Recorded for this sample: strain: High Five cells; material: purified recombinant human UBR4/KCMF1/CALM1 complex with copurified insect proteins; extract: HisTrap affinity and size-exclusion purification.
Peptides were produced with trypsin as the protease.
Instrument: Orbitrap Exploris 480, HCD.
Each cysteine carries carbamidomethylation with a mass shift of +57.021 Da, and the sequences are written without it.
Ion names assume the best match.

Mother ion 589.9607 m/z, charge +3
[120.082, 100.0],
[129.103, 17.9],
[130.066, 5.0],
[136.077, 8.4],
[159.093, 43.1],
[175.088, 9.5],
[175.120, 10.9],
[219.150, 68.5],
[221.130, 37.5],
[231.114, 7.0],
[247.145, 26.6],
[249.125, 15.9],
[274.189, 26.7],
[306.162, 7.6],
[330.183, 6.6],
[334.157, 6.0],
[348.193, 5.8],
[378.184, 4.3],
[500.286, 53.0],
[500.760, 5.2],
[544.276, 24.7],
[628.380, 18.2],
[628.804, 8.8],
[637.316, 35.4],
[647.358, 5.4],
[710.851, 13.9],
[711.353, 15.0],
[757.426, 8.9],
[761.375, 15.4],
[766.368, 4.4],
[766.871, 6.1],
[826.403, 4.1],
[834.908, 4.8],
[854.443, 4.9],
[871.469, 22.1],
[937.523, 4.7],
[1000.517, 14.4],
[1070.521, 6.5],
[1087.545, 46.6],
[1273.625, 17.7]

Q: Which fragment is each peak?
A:
175.120,y1 +R
274.189,y2 +V
500.286,y4 +PE
628.380,y5 +K
757.426,y6 +E
871.469,y7 +N
1000.517,y8 +E
500.760,y8++
1087.545,y9 +S
544.276,y9++
1273.625,y10 +W
637.316,y10++
710.851,y11++ +F
761.375,y12++ +T
834.908,y13++ +F
247.145,b2 +VF
348.193,b3 +T
854.443,y7-NH3
1070.521,y9-NH3
628.804,y10-NH3++
826.403,y13-NH3++
330.183,b3-H2O
219.150,a2
221.130,int(FT-CO)
231.114,int(FT-H2O)
249.125,int(FT)
306.162,int(FW-CO)
334.157,int(FW)
120.082,Imm-F
159.093,Imm-W
711.353,y11++ isotope

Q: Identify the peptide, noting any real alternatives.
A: VFTFWSENEKPEVR (firm)

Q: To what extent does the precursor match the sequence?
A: Referenced to the computed m/z of 589.9615, the error is -1.4 ppm.

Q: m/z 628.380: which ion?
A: m/z 628.380 corresponds to y5, i.e. the last 5 residues (KPEVR), charge 1+.